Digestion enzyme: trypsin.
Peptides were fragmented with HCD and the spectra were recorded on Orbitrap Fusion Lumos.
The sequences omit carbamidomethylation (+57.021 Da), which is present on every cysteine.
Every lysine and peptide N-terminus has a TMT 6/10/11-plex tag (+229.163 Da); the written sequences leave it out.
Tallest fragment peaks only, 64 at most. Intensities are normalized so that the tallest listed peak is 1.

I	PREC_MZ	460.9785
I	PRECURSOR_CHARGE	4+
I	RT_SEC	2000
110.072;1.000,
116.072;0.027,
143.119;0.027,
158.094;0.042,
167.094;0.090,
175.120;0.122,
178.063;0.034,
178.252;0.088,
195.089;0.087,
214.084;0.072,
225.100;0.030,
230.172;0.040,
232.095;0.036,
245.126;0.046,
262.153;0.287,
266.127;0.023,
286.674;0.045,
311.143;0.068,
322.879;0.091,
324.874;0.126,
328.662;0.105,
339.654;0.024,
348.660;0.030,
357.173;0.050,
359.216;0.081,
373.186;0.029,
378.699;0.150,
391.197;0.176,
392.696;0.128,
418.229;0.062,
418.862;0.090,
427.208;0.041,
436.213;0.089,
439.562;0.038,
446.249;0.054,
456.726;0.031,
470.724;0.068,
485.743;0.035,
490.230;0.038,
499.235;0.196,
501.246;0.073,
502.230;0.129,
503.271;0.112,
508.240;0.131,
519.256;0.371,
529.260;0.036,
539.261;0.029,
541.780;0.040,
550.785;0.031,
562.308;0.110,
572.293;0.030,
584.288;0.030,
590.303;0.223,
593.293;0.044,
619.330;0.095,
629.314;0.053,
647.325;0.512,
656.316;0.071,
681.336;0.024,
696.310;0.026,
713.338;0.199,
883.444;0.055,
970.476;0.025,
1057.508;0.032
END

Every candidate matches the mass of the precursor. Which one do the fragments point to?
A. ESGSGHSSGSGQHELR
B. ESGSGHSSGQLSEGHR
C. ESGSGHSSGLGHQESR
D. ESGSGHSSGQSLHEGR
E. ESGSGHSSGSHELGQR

C fits best.

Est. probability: 99%
Explained peaks: 110.07 (imm. H), 158.09 (y1-17), 167.09 (internal GH-28), 175.12 (y1), 195.09 (internal GH), 214.08 (internal SGS-18), 225.10 (internal HS), 230.17 (cleaved tag), 232.10 (internal SGS), 245.13 (y2-17), 262.15 (y2), 266.13 (internal HQ), 328.66 (y5(2+)), 348.66 (y6-17(2+)), 357.17 (y6(2+)), 359.22 (b1), 373.19 (y3-18), 391.20 (y3), 392.70 (b6(2+)), 427.21 (b7-18(2+)), 436.21 (b7(2+)), 446.25 (b2), 456.73 (p-17(4+)), 470.72 (b8-18(2+)), 485.74 (y9(2+)), 499.24 (b9-18(2+)), 501.25 (y4-18), 502.23 (y4-17), 503.27 (b3), 508.24 (b9(2+)), 519.26 (y4), 529.26 (y10(2+)), 562.31 (a4), 572.29 (b4-18), 584.29 (b11-18(2+)), 590.30 (b4), 593.29 (b11(2+)), 619.33 (a5), 629.31 (b5-18), 647.33 (b5), 656.32 (y5), 696.31 (y6-17), 713.34 (y6), 883.44 (y8), 970.48 (y9), 1057.51 (y10)